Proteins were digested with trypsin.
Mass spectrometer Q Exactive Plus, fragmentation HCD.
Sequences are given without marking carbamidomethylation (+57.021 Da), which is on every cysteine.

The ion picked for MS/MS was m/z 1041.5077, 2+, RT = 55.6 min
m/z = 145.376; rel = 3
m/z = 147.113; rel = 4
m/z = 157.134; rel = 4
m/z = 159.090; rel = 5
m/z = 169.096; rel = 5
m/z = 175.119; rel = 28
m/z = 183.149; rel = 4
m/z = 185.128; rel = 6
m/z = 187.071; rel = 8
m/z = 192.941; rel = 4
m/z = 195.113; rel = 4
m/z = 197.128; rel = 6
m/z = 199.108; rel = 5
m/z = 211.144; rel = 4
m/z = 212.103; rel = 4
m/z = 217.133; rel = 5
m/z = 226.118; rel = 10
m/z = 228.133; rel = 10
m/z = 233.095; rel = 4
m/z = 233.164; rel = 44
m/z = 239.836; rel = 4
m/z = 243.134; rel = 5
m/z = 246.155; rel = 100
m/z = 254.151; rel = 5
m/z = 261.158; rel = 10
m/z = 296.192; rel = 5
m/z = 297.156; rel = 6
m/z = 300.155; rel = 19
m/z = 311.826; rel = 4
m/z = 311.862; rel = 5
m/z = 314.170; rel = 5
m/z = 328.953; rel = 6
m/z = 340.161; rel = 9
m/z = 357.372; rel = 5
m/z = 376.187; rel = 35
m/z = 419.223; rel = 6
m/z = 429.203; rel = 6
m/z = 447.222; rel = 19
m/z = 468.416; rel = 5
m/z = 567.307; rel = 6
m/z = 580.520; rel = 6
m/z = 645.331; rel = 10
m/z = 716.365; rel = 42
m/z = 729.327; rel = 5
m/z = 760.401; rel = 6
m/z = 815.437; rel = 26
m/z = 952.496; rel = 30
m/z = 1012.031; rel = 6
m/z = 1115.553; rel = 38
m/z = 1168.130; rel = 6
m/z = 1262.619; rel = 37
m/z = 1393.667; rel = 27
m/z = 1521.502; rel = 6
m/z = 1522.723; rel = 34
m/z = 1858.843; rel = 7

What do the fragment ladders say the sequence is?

The precursor ion (m/z 1041.5077, charge 2+) has a neutral mass of 2081.001 Da.

y ions, from the C-terminus, starting at water plus a proton (19.018):
y1 175.119: +156.101 = R
y2 246.155: +71.036 = A
y 645.331: +399.176 = a stretch of undetermined residues
y 716.365: +71.034 = A
y 815.437: +99.072 = V
y 952.496: +137.059 = H
y 1115.553: +163.057 = Y
y 1262.619: +147.066 = F
y 1393.667: +131.048 = M
y 1522.723: +129.056 = E
From the last y ion to the whole peptide (MH+): 559.29 = a stretch of undetermined residues

b series, N-terminal end first, starting from the mass of a proton (1.007):
b2 261.158: +260.151 = tentatively F + L/I, order unknown
b3 376.187: +115.029 = D
b4 447.222: +71.035 = A

Across the two ladders, b 447.222 to the complement of y 1522.723: 113.07 = L/I

These singly charged ions give only part of the sequence: <260.151>DALEMFYHVA<399.176>AR. Mass does not tell L from I, so L stands for either.

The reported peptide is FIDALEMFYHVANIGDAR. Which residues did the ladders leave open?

Gap 260.151 -> FI (260.152)
Gap 399.176 -> NIGD (399.175)
Whole peptide: calculated 2081.004 Da, measured 2081.001.

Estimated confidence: almost certain
Assigned peaks:
157.134,AL-CO internal
175.119,y1+
185.128,AL internal
187.071,DA internal
228.133,NI internal
233.164,a2+
243.134,LE internal
246.155,y2+
261.158,b2+
300.155,IDA internal
314.170,ALE internal
376.187,b3+
447.222,b4+
645.331,y6+
716.365,y7+
815.437,y8+
952.496,y9+
1115.553,y10+
1262.619,y11+
1393.667,y12+
1522.723,y13+